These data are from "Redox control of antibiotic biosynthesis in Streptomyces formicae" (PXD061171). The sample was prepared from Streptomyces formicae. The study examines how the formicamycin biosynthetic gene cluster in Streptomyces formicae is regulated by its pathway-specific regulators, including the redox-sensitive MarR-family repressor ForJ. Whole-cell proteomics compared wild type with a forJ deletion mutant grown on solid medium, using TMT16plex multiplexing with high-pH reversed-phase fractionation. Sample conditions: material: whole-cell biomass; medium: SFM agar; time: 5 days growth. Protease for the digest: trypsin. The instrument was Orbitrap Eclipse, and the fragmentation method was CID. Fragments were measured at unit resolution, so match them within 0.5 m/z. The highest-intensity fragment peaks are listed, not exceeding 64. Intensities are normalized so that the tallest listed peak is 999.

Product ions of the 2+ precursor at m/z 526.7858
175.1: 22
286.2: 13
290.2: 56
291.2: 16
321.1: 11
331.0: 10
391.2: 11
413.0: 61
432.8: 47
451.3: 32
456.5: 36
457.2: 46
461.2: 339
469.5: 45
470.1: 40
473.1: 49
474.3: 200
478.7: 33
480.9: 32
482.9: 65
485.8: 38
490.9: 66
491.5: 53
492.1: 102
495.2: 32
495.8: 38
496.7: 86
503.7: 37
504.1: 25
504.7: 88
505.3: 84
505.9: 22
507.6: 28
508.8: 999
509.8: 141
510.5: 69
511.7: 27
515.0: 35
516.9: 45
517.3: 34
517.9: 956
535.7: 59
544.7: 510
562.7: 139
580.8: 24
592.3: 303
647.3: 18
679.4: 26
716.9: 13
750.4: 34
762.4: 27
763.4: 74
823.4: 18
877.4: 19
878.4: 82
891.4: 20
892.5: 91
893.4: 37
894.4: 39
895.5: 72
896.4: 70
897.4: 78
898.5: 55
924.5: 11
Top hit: [TMTpro]-TADSAQR
Certainty: 95%
PTMs: a TMTpro tag on the N-terminus | Theoretical neutral mass: 1051.5583 Da | Share of listed intensity explained: 29% | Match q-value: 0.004 | From protein: Zinc finger CGNR domain-containing protein (KY5_5398c, A0A291QFX3) | Position in protein: 196-202 | Protein's organism: Streptomyces formicae | Measured neutral mass: 1051.557 Da | Order taken from the database: T1-D3
Explained peaks: 175.1 [y1] | 461.2 [y4] | 517.9 [p-H2O^2] | 592.3 [b3] | 679.4 [b4] | 750.4 [b5] | 878.4 [b6]